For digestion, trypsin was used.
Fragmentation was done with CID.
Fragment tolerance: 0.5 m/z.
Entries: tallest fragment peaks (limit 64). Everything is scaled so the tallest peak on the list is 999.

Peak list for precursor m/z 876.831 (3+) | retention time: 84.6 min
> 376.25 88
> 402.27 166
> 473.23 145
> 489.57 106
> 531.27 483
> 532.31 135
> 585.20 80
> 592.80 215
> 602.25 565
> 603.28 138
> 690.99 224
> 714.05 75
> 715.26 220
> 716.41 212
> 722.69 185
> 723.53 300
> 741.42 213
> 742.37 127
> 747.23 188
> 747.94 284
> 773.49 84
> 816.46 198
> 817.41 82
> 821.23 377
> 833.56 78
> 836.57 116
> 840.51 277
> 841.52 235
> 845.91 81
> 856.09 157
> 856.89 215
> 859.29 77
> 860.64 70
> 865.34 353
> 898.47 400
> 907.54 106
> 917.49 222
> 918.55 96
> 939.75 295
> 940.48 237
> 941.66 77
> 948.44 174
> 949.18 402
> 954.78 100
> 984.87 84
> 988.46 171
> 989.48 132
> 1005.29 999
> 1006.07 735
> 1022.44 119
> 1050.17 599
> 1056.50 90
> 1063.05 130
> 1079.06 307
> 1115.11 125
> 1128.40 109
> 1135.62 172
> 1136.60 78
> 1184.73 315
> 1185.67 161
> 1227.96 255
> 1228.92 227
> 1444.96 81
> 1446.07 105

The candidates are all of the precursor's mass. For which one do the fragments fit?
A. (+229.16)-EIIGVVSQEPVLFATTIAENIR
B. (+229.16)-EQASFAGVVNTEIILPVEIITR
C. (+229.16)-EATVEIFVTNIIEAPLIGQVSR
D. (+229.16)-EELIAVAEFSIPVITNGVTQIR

Select A ((+229.16)-EIIGVVSQEPVLFATTIAENIR). b and y ions with a match: 16 for A, 3 for B, 4 for C and 2 for D.

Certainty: 99%
Identified fragments: 402.27 y3 | 531.27 y4 | 602.25 y5 | 715.26 y6 | 816.46 y7 | 917.49 y8 | 988.46 y9 | 1135.62 y10 | 1022.44 y19²⁺ | 1079.06 y20²⁺ | 741.42 b5 | 840.51 b6 | 1184.73 b9 | 690.99 b11²⁺ | 821.23 b13²⁺ | 1227.96 b21²⁺ | 714.05 y13-H2O²⁺ | 1005.29 b17-H2O²⁺ | 532.31 y4 13C | 603.28 y5 13C | 742.37 b5 13C | 817.41 y7 13C | 918.55 y8 13C | 989.48 y9 13C | 1136.60 y10 13C | 1185.67 b9 13C